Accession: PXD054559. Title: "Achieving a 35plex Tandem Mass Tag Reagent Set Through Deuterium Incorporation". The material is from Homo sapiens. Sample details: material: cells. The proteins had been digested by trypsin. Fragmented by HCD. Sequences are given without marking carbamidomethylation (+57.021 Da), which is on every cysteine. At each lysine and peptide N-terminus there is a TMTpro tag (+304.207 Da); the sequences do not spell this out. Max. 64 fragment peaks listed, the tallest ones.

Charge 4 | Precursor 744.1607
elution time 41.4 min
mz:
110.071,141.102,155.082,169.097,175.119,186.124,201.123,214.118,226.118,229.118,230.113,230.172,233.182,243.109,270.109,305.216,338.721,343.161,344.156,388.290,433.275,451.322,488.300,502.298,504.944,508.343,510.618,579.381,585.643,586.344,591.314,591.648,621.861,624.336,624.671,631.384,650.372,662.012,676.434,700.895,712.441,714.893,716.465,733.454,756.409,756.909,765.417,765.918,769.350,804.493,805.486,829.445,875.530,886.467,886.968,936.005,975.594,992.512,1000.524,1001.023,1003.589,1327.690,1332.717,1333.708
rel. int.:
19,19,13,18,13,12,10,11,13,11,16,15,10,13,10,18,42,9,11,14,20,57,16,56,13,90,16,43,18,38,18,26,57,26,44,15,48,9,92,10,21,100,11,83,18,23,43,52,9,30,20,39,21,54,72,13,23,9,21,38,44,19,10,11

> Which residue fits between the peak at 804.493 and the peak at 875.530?
Between the peaks lies a gap of 71.037, matching alanine (A), for which the residue mass is 71.037.

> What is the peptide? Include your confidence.
RVENSIPAAGETQNVEVAAGPAGK
Confidence in the match: 99%

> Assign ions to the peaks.
b11(2+) 714.893 | y4 676.434 | y2 508.343 | y5 733.454 | b14(2+) M+1 886.968 | y1 451.322 | b9(2+) 621.861 | b6(2+) 502.298 | b14(2+) 886.467 | b12(2+) M+1 765.918 | b10(2+) 650.372 | b6 1003.589 | b12(2+) 765.417 | y3 579.381 | y4(2+) 338.721 | b13(2+) 829.445 | b16(2+) M+1 1001.023 | b8(2+) 586.344 | y6 804.493 | b12-NH3(2+) 756.909 | a6 975.594 | y7 875.530 | b16(2+) 1000.524 | PA-CO internal 141.102 | b12-H2O(2+) 756.409 | PA internal 169.097 | cleaved tag 305.216 | TQ internal 230.113 | QN internal 243.109 | AGP internal 226.118 | GP internal 155.082 | b15(2+) 936.005 | NV-CO internal 186.124 | NV internal 214.118 | TQN internal 344.156 | VE internal 229.118 | SI internal 201.123 | VEN internal 343.161

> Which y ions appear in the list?
y1, y2, y3, y4, y5, y6 and y7.

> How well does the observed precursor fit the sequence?
The calculated m/z is 744.1617, so the error is -1.3 ppm.

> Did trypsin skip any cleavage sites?
Yes, 1: after R1.